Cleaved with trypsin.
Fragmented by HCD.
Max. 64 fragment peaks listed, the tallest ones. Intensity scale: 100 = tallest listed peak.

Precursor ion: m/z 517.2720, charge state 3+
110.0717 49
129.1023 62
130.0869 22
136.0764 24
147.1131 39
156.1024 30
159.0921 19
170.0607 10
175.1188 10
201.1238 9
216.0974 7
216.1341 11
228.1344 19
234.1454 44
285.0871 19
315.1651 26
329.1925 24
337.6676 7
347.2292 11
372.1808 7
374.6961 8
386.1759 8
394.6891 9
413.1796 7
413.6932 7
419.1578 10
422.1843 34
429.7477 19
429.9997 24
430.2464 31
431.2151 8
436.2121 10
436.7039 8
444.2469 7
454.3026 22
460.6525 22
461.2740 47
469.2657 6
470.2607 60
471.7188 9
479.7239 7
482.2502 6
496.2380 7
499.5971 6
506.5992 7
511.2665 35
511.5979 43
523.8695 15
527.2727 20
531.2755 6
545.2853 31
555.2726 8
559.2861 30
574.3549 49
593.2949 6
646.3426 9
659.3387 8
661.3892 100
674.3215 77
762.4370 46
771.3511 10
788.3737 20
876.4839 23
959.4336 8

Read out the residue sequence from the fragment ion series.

The 3+ precursor ion, m/z 517.2720, has neutral mass 1548.794 Da.

y series, C-terminal end first, starting from the mass of water plus a proton (19.018):
y1 147.1131: +128.0953 = K
y2 234.1454: +87.0323 = S
y3 347.2292: +113.0838 = L/I
y4 461.2740: +114.0448 = N
y5 574.3549: +113.0809 = L/I
y6 661.3892: +87.0343 = S
y7 762.4370: +101.0478 = T
y8 876.4839: +114.0469 = N
Remaining mass between the last y ion and MH+: 673.32 = a gap, not read here

Series: b; read from: N-terminus; start: a proton (1.007):
b 545.2853: +544.2780 = a gap, not read here
b 674.3215: +129.0362 = E
b 788.3737: +114.0522 = N

Together the steps give [gap 544.2780]ENTSLNLSK, with each open stretch written as its mass. Each L may be isoleucine.

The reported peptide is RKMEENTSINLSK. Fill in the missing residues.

544.2780 Da is RKME, whose residues add up to 544.279.
The whole peptide comes to 1548.793 Da, against 1548.794 measured.

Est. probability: 0.99
Peak annotations: 129.10 = y1-H2O | 130.09 = y1-NH3 | 147.11 = y1 | 201.12 = int. SI | 216.10 = int. NT | 216.13 = y2-H2O | 228.13 = int. IN | 234.15 = y2 | 315.17 = int. SIN | 337.67 = b5++ | 347.23 = y3 | 386.18 = b6-NH3++ | 394.69 = b6++ | 436.21 = b7-H2O++ | 436.70 = b7-NH3++ | 444.25 = y4-NH3 | 461.27 = y4 | 479.72 = b8-H2O++ | 511.27 = parent-H2O+++ | 511.60 = parent-NH3+++ | 527.27 = b4-H2O | 545.29 = b4 | 574.35 = y5 | 593.29 = b10-H2O++ | 661.39 = y6 | 674.32 = b5 | 762.44 = y7 | 771.35 = b6-NH3 | 788.37 = b6 | 876.48 = y8 | 959.43 = b8-NH3